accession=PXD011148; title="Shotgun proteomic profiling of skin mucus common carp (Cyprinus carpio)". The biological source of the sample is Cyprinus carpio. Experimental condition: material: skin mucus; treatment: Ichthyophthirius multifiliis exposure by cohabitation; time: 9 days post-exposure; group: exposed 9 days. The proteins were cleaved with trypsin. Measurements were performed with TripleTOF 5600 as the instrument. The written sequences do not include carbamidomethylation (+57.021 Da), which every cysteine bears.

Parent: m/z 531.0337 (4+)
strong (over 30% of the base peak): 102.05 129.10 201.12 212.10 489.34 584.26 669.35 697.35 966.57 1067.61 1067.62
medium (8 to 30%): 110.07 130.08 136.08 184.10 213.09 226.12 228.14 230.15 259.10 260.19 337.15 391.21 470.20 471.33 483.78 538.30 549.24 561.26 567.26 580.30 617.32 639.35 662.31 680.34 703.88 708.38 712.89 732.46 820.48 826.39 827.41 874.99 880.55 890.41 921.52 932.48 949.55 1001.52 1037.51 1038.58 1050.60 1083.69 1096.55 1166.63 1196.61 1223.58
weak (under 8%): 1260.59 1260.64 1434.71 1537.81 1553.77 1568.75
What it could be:
* (ac)-SDKPNLEEVTSFDKTKLK: good, 90%
Modified residues: acetylation on the N-terminus | Intensity explained: 44% | Cleavages seen: 8 of 17 | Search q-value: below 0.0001 | Precursor neutral mass: 2120.106 Da | Residues the ladder does not order: S1-K3, P4-N5, E8-V9, S11-F12, D13-K14, T15-K18
Matched peaks: 489.34: y4, 732.46: y6, 966.57: y8, 483.78: y8^2+, 1067.61: y9, 712.89: y12^2+, 874.99: y15^2+, 584.26: b5, 697.35: b6, 826.39: b7, 129.10: y1-18, 130.08: y1-17, 471.33: y4-18, 949.55: y8-17, 639.35: y11-18^2+, 703.88: y12-18^2+, 102.05: a1